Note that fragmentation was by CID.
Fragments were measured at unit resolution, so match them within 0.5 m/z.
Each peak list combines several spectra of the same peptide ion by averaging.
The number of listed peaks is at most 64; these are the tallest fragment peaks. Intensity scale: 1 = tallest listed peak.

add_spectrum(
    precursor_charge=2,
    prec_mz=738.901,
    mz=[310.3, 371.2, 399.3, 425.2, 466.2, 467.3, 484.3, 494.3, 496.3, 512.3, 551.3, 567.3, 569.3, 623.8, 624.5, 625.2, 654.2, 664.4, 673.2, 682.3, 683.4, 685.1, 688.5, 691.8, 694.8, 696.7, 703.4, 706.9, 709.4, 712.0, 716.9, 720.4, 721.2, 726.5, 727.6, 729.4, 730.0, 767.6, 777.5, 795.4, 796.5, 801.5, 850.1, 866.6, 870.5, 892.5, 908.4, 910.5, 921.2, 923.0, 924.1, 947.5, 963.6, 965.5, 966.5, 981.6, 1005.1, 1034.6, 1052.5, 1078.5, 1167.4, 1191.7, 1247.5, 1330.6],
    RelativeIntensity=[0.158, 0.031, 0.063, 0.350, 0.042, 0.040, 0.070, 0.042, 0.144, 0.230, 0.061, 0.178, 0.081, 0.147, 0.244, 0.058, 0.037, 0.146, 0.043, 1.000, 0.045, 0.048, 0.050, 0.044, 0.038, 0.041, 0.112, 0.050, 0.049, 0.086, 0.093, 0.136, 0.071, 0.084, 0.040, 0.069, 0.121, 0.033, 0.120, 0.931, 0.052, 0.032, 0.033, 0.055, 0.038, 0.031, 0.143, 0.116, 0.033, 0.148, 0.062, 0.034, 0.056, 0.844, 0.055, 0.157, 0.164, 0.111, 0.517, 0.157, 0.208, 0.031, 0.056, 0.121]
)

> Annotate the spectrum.
310.3: y2 | 371.2: a4 | 399.3: b4 | 425.2: y3 | 484.3: a5 | 494.3: b5-H2O | 496.3: y4 | 512.3: b5 | 551.3: b6-H2O | 567.3: y5 | 569.3: b6 | 664.4: b7-H2O | 682.3: y6 | 683.4: y6 M+1 | 730.0: precursor-H2O^2+ | 777.5: b8-H2O | 795.4: y7 | 796.5: y7 M+1 | 892.5: b9-H2O | 908.4: y8 | 910.5: b9 | 947.5: y9-H2O | 963.6: b10-H2O | 965.5: y9 | 966.5: y9 M+1 | 981.6: b10 | 1034.6: b11-H2O | 1052.5: b11 | 1078.5: y10 | 1167.4: b12 | 1191.7: y11 | 1330.6: b13

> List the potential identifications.
GLDLLGLLDAADYK (firm)